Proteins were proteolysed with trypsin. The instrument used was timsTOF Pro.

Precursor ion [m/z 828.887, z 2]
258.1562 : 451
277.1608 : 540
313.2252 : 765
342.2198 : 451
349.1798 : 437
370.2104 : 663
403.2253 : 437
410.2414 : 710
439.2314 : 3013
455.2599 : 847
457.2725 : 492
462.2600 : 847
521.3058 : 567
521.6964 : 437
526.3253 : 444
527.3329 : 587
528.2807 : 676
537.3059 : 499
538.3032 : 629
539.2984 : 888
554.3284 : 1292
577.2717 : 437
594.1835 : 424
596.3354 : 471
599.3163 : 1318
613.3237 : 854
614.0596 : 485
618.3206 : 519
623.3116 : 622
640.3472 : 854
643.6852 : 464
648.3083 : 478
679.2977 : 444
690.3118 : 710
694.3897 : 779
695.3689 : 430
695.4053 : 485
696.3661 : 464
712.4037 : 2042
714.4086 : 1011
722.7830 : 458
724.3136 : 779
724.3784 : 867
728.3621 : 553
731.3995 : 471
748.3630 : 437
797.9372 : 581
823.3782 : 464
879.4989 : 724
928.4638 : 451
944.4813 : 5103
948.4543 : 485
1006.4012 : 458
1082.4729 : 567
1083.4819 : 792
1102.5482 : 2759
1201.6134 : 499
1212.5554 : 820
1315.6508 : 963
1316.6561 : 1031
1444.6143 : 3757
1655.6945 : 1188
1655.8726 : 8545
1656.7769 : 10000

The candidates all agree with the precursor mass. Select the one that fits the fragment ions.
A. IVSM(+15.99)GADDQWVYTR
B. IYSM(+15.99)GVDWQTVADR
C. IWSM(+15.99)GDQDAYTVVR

The answer is IVSM(+15.99)GADDQWVYTR, option A.

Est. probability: 0.99
Interpreted peaks: 258.1562 y2-H2O, 439.2314 y3, 538.3032 y4, 577.2717 y9++, 679.2977 y11++, 690.3118 b7, 724.3784 y5, 1082.4729 y8, 1444.6143 y12, 1656.7769 precursor
Likely interfering peptide: IAGVNVSAPVTGPSGSSR [z=2] - 455.2599 b5, 554.3284 b6, 712.4037 b8, 748.3630 y8, 944.4813 y10, 1102.5482 y12, 1201.6134 y13